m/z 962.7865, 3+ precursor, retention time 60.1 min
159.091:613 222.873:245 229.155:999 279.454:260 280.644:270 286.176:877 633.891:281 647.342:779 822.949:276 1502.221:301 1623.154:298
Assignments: {"229.155": "y2", "286.176": "y3", "647.342": "y6", "159.091": "Imm-W"}
Proposed sequence: VNPWIDLGFDYWVENYNNPTYGPL
Probability: 60%

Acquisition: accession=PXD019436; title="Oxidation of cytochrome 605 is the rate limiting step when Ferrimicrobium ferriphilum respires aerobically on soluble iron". The sample was taken from Ferrimicrobium acidiphilum DSM 19497. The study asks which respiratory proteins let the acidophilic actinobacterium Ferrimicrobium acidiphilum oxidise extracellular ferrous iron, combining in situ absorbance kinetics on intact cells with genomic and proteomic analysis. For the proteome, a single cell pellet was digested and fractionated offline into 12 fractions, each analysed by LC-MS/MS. Conditions of this sample: strain: DSM 19497; material: cells. Peptides were generated by digestion with trypsin. The spectra come from Orbitrap Fusion, and fragmentation was by HCD.